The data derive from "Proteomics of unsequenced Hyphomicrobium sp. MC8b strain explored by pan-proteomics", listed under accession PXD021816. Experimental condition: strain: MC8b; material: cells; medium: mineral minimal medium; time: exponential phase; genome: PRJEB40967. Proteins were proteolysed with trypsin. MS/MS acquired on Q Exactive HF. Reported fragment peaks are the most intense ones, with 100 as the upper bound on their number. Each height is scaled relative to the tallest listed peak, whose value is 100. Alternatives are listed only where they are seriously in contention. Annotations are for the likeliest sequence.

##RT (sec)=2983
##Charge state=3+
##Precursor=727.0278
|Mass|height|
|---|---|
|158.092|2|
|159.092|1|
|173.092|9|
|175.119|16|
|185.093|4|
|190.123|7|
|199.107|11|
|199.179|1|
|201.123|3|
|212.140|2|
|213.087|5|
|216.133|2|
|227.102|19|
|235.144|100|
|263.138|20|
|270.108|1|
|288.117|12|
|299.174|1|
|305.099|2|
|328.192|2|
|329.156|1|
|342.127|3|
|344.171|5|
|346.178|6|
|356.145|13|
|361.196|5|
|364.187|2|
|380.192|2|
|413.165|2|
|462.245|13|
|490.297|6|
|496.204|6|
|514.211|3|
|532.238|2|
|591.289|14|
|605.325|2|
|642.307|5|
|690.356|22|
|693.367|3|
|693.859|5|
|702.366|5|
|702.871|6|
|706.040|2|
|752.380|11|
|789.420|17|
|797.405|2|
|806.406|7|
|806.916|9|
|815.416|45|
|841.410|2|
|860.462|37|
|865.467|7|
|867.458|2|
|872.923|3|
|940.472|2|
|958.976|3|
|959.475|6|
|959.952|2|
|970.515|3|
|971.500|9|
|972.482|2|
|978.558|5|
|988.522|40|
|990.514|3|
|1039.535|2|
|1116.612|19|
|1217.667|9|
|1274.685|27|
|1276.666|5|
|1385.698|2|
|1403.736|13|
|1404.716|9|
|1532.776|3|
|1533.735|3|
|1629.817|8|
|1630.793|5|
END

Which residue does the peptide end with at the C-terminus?
Arginine, R.

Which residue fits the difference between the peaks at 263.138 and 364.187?
The gap equals 101.049 and corresponds to threonine (T), which has a residue mass of 101.048.

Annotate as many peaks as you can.
y1 +R at 175.119, y2 +W at 361.196, y3 +T at 462.245, y4 +E at 591.289, y5 +V at 690.356, y6 +V at 789.420, y7 +A at 860.462, y8 +Q at 988.522, y9 +K at 1116.612, y10 +T at 1217.667, y11 +G at 1274.685, y12 +E at 1403.736, y12^2+ at 702.366, y13 +E at 1532.776, y14 +P at 1629.817, y14^2+ at 815.416, y15^2+ +D at 872.923, y17^2+ +TA at 958.976, b2 +YV at 263.138, b3 +T at 364.187, y1-NH3 at 158.092, y2-NH3 at 344.171, y8-H2O at 970.515, y8-NH3 at 971.500, y12-H2O at 1385.698, y12-H2O^2+ at 693.367, y12-NH3^2+ at 693.859, y14-H2O^2+ at 806.406, b3-H2O at 346.178, b5-H2O at 532.238, a2 at 235.144, int. TA at 173.092, int. DP-CO at 185.093, int. PE-CO at 199.107, int. VT at 201.123, int. DP at 213.087, int. PE at 227.102, int. TAD-H2O at 270.108, int. TAD at 288.117, int. QAV at 299.174, int. DPE at 342.127, int. PEE at 356.145, int. ADPE at 413.165, int. PEEGT at 514.211, int. PEEGTK at 642.307, imm. W at 159.092, y12^2+ isotope at 702.871, y17^2+ isotope at 959.475

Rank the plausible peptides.
YVTADPEEGTKQAVVETWR
How sure: 0.99
Alternative assignments: none found

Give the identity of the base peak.
The ion a2 accounts for m/z 235.144: the first 2 residues (YV), charge 1+, minus CO.

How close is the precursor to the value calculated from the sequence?
From the calculated m/z, 727.0270, an error of +1.0 ppm follows.